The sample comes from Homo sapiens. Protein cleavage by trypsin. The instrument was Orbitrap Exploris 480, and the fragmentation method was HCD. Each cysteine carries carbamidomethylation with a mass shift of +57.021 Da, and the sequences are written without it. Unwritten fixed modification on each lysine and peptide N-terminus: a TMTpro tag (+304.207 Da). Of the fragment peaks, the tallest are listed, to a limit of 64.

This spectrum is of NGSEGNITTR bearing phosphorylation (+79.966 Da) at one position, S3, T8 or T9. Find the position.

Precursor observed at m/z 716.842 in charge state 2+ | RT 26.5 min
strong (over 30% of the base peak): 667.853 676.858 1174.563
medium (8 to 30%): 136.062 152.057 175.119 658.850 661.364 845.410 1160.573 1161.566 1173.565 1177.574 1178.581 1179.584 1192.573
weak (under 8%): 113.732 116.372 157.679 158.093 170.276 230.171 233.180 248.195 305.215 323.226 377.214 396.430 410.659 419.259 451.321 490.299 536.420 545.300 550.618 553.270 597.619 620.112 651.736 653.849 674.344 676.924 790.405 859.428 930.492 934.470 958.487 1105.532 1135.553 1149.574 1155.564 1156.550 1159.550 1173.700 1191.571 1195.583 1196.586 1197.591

A fit to y4 at 490.299, y6 at 661.364 and y7 at 790.405 is obtained with S3 and not with T8. Modification at S3 explains y4 at 490.299, y6 at 661.364 and y7 at 790.405; modification at T9 does not. The site is S3: NGS[Phospho]EGNITTR.

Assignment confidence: confident
Explained peaks: 667.853 (precursor-H3PO4(2+)) | 175.119 (y1) | 661.364 (y6) | 845.410 (b6-H3PO4) | 305.215 (intact tag) | 790.405 (y7) | 490.299 (y4) | 377.214 (y3) | 419.259 (b1) | 158.093 (y1-NH3) | 545.300 (b3-H3PO4) | 958.487 (b7-H3PO4) | 674.344 (b4-H3PO4) | 859.428 (y8-H3PO4)